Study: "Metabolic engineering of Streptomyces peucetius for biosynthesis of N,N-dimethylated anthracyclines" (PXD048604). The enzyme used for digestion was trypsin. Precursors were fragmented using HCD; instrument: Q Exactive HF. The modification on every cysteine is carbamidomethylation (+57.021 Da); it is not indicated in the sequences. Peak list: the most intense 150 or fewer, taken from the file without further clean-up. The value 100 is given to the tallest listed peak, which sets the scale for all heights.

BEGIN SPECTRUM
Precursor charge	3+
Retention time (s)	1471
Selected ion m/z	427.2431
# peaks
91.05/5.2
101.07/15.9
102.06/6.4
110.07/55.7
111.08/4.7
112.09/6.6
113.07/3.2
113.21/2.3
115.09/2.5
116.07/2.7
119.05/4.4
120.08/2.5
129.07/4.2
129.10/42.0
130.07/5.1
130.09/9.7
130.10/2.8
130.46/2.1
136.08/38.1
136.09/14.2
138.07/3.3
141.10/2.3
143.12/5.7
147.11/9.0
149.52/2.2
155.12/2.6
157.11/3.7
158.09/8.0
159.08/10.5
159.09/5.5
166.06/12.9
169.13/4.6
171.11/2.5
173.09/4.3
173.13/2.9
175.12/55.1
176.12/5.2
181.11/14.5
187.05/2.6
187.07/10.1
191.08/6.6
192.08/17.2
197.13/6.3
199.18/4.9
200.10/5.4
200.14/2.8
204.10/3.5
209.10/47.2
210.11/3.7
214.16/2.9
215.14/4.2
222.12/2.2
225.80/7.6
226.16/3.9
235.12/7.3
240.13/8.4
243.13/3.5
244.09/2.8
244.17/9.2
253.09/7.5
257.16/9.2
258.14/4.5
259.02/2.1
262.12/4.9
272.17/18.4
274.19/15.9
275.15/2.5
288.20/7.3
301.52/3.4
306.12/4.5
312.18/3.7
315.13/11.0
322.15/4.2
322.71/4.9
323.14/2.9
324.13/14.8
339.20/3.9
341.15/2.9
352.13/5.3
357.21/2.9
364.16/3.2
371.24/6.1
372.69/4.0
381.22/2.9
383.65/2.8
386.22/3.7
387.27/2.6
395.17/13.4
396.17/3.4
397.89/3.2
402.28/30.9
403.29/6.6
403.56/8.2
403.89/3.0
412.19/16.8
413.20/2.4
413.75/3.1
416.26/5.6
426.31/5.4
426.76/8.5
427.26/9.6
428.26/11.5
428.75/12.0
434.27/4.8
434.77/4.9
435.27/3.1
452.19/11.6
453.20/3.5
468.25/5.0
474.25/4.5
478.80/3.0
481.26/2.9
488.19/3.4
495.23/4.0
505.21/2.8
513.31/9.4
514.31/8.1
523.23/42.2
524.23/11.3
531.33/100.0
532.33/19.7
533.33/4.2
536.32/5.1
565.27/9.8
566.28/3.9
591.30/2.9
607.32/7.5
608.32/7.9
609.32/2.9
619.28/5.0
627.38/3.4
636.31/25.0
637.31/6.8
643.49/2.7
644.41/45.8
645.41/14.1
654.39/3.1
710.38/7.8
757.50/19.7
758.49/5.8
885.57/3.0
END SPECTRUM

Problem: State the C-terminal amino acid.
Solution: R, that is, arginine.

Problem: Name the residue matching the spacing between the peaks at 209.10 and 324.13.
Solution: The residue matching the gap of 115.03 is aspartate (D), residue mass 115.03.

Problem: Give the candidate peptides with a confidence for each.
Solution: AHDAQLIEKVR, 0.99

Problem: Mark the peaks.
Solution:
175.12	y1
274.19	y2
402.28	y3
531.33	y4
644.41	y5
322.71	y5++
757.50	y6
478.80	y8++
536.32	y9++
403.56	y10+++
209.10	b2
324.13	b3
395.17	b4
523.23	b5
262.12	b5++
636.31	b6
157.11	y1-H2O
158.09	y1-NH3
257.16	y2-NH3
513.31	y4-H2O
627.38	y5-NH3
434.77	y7-NH3++
306.12	b3-H2O
619.28	b6-NH3
181.11	a2
495.23	a5
608.32	a6
159.08	int. DA-CO
187.07	int. DA
200.10	int. AQ
215.14	int. IE-CO
240.13	int. EK-H2O
243.13	int. IE
253.09	int. HD
258.14	int. EK
315.13	int. DAQ
452.19	int. HDAQ
101.07	Imm-Q
102.06	Imm-E
110.07	Imm-H
112.09	Imm-R-NH3
111.08	Imm-H isotope
176.12	y1 isotope
210.11	b2 isotope
396.17	b4 isotope
403.29	y3 isotope
403.89	y10+++ isotope
524.23	b5 isotope
532.33	y4 isotope
609.32	a6 isotope
637.31	b6 isotope
645.41	y5 isotope
758.49	y6 isotope